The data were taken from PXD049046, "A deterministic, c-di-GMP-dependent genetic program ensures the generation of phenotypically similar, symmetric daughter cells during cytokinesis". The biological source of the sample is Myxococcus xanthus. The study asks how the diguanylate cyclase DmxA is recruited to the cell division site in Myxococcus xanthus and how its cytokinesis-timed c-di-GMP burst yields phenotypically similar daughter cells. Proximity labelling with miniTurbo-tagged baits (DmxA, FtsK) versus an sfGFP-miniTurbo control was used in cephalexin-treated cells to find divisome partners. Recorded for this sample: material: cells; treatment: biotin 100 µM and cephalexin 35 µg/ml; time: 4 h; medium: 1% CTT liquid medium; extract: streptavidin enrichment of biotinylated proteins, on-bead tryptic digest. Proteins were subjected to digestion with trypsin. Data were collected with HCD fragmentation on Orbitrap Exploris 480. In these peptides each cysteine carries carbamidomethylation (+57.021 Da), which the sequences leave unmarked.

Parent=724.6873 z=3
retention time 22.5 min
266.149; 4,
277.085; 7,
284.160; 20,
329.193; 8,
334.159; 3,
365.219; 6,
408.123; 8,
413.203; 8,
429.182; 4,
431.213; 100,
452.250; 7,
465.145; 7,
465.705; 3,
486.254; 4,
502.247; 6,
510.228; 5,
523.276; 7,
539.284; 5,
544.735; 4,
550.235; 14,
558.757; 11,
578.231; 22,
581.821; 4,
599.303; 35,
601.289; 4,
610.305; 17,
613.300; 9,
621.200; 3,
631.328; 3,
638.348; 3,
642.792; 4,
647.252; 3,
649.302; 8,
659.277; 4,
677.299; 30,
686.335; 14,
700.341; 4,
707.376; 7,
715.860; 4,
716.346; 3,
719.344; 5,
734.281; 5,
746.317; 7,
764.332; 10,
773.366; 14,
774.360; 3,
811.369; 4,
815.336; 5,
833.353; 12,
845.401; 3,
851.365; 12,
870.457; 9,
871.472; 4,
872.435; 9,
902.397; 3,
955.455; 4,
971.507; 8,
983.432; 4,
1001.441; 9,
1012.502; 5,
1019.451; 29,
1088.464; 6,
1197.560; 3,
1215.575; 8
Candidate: WSDKGAQEGELTFISGHPGR
P(correct): 90%
Also possible: none
Formula: C95H142N28O31; Precursor mass error: +0.2 ppm; Explained intensity: 15%; Cleavages seen: 8 of 19; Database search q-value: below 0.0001; Order not fixed by the main ion series: W1-Q7, G9-E10, F13-I14, G16-H17, P18-R20
Fragment ions:
mz,ion
329.193,y3
486.254,y9^2
523.276,y5
544.735,b10^2
610.305,y6
642.792,b12-18^2
700.341,y13^2
773.366,b7
845.401,b16-17^2
870.457,y8
902.397,b8
971.507,y9
1088.464,b10